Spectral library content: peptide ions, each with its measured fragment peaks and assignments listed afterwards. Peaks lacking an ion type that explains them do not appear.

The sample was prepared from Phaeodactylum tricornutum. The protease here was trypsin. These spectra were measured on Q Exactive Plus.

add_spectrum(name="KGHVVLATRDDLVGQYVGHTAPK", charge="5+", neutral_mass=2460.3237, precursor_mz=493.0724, ms2=[(186.086,414,"internal GQ"),(195.087,303,"internal GH"),(244.164,692,"y(2)"),(294.154,230,"internal GHV"),(306.154,355,"b(3)-NH3"),(315.201,970,"y(3)"),(323.180,515,"b(3)"),(367.170,272,"internal GHTA"),(398.213,206,"b(11)+++"),(405.223,411,"b(4)-NH3"),(416.253,196,"y(4)"),(422.249,593,"b(4)"),(504.290,211,"b(5)-NH3"),(521.322,163,"b(5)"),(588.310,355,"b(11)-NH3++"),(596.822,649,"b(11)++"),(610.327,1000,"y(6)"),(644.851,201,"b(12)-NH3++"),(645.354,259,"b(12)-NH3++ 13C"),(653.368,597,"b(12)++"),(702.898,215,"b(13)++"),(709.407,335,"y(7)"),(731.404,223,"b(14)++"),(731.907,228,"b(14)++ 13C"),(872.465,408,"y(8)"),(1057.544,195,"y(10)")])
Posterior probability: 99%

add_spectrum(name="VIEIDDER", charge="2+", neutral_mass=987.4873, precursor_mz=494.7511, ms2=[(72.081,539,"Imm-V"),(84.045,71,"Imm-E-H2O"),(86.097,1000,"Imm-L/I"),(88.039,54,"Imm-D"),(102.055,57,"Imm-E"),(112.087,21,"Imm-R-NH3"),(158.091,66,"y(1)-NH3"),(175.118,191,"y(1)"),(185.164,808,"a(2)"),(201.122,45,"internal ID-CO"),(213.158,224,"b(2)"),(215.138,81,"internal IE-CO"),(225.122,24,"internal IE-H2O"),(229.116,18,"internal ID"),(231.060,21,"internal DD"),(243.132,58,"internal IE"),(245.074,17,"internal DE"),(286.148,17,"y(2)-H2O"),(287.133,23,"y(2)-NH3"),(304.159,478,"y(2)"),(342.200,38,"b(3)"),(419.186,125,"y(3)"),(517.185,15,"y(4)-NH3"),(534.211,102,"y(4)"),(647.295,176,"y(5)"),(758.325,86,"y(6)-H2O"),(776.336,455,"y(6)"),(889.420,75,"y(7)")])
Posterior probability: 99%

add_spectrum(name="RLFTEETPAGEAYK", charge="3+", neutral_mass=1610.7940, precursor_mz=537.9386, ms2=[(120.080,206,"Imm-F"),(129.065,57,"internal AG"),(129.102,318,"y(1)-H2O"),(130.086,204,"y(1)-NH3"),(136.075,298,"Imm-Y"),(141.101,249,"internal PA-CO"),(147.112,317,"y(1)"),(169.096,218,"internal PA"),(187.070,81,"internal GE"),(201.086,62,"internal EA"),(226.117,108,"internal PAG"),(258.105,234,"internal AGE"),(270.191,108,"b(2)"),(310.174,262,"y(2)"),(315.172,57,"b(5)-H2O++"),(327.165,62,"internal TPAG"),(329.144,115,"internal AGEA"),(355.159,209,"internal PAGE"),(368.185,708,"y(7)++"),(381.212,222,"y(3)"),(389.264,70,"a(3)"),(417.259,202,"b(3)"),(426.196,241,"internal PAGEA"),(490.311,67,"a(4)"),(500.295,216,"b(4)-H2O"),(510.253,60,"y(4)"),(518.306,255,"b(4)"),(567.274,427,"y(5)"),(589.257,118,"internal PAGEAY"),(619.353,264,"a(5)"),(638.311,558,"y(6)"),(647.348,851,"b(5)"),(735.363,957,"y(7)"),(748.395,464,"a(6)"),(776.389,1000,"b(6)"),(836.408,77,"y(8)"),(849.442,298,"a(7)"),(859.426,131,"b(7)-H2O"),(877.436,219,"b(7)")])
Posterior probability: 99%

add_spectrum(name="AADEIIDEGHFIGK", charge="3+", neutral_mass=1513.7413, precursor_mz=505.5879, ms2=[(110.071,143,"Imm-H"),(115.086,1000,"a(2)"),(120.080,256,"Imm-F"),(129.102,236,"y(1)-H2O"),(130.086,95,"y(1)-NH3"),(143.081,577,"b(2)"),(147.112,129,"y(1)"),(159.076,81,"internal AD-CO"),(186.123,87,"y(2)-H2O"),(187.070,207,"internal AD"),(195.087,50,"internal GH"),(199.179,215,"internal II-CO"),(201.122,88,"internal ID-CO"),(204.133,347,"y(2)"),(215.138,194,"internal EI-CO"),(217.081,396,"internal DE-CO"),(227.175,46,"internal II"),(229.117,117,"internal ID"),(243.133,74,"internal EI"),(245.076,936,"internal DE"),(258.107,206,"b(3)"),(285.132,42,"internal HF"),(316.112,171,"internal ADE"),(317.217,104,"y(3)"),(324.127,54,"internal EGH"),(342.154,102,"internal GHF"),(358.159,191,"internal DEI"),(359.156,44,"a(4)"),(385.201,78,"y(7)-H2O++"),(387.148,64,"b(4)"),(429.197,46,"internal ADEI"),(439.155,149,"internal DEGH"),(451.719,104,"y(8)++"),(464.284,166,"y(4)"),(508.262,128,"y(9)++"),(601.343,81,"y(5)"),(658.363,161,"y(6)"),(769.394,52,"y(7)-H2O"),(787.405,167,"y(7)"),(884.420,51,"y(8)-H2O"),(902.432,446,"y(8)"),(1015.515,265,"y(9)"),(1128.602,48,"y(10)")])
Posterior probability: 99%

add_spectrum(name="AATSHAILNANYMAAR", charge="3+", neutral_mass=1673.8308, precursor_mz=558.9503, ms2=[(136.076,1000,"Imm-Y"),(143.081,172,"b(2)"),(145.097,200,"internal AT-CO"),(157.134,147,"internal AI-CO"),(158.092,259,"y(1)-NH3"),(173.092,225,"internal AT"),(175.119,713,"y(1)"),(185.129,170,"internal AI"),(186.087,132,"internal NA"),(200.139,119,"internal LN-CO"),(228.134,147,"internal LN"),(244.129,215,"b(3)"),(246.156,129,"y(2)"),(300.163,92,"y(3)-NH3"),(317.192,493,"y(3)"),(397.181,108,"internal ATSH"),(448.233,583,"y(4)"),(468.220,160,"b(5)"),(511.261,88,"a(6)"),(539.256,409,"b(6)"),(611.297,424,"y(5)"),(624.349,92,"a(7)"),(652.340,393,"b(7)"),(725.339,287,"y(6)"),(765.425,214,"b(8)"),(796.374,155,"y(7)"),(879.466,135,"b(9)"),(893.390,89,"y(8)-NH3"),(910.413,88,"y(8)")])
Posterior probability: 99%